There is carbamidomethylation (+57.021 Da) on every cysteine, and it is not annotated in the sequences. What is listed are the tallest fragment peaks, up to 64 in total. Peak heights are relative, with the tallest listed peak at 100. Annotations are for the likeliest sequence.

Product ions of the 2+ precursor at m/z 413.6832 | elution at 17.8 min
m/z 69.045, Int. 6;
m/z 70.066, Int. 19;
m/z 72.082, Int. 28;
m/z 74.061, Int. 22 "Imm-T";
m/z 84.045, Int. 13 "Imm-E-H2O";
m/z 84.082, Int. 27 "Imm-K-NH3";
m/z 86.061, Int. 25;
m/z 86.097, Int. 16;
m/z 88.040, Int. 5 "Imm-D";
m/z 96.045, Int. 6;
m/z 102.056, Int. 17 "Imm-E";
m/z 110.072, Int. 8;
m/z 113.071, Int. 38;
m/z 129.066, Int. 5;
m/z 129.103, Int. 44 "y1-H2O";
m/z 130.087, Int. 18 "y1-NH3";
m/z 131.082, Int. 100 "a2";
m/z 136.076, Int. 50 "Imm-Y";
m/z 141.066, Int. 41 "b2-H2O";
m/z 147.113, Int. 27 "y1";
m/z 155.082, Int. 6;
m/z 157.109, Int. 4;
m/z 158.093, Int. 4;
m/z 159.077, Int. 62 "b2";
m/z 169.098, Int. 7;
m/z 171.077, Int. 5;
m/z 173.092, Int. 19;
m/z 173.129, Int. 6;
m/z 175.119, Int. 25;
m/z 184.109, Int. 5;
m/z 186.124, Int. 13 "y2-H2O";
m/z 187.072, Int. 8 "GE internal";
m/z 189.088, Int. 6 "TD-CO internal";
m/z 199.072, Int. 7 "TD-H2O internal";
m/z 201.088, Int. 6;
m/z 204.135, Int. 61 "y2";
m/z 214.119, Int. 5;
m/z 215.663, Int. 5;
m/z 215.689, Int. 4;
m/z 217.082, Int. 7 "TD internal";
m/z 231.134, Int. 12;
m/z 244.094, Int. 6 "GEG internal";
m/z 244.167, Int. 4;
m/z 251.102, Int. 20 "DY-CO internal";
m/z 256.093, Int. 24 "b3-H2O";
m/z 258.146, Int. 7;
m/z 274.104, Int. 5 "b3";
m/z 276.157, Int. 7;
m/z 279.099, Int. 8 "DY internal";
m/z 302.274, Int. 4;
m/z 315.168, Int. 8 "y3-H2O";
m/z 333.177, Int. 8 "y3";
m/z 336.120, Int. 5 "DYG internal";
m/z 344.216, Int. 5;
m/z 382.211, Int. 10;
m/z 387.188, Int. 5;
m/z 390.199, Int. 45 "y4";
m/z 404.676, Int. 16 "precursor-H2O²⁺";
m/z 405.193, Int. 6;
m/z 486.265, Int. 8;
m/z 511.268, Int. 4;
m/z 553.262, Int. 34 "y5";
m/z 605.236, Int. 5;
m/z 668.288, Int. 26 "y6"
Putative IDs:
  GTDYGEGK 0.99
Mods: none; Precursor error: +1.7 ppm; Intensity explained: 69%; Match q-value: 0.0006; Organism: Ectocarpus siliculosus; Observed mass: 825.352 Da

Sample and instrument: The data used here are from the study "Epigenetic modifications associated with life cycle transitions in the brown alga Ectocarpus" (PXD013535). In terms of species, the sample is from Ectocarpus siliculosus. Recorded for this sample: strain: Ec32; material: histones from isolated nuclei; extract: acid-extracted histones, SDS-PAGE gel band, protease digest. Digest: trypsin. Recorded with HCD fragmentation (instrument: Q Exactive HF-X).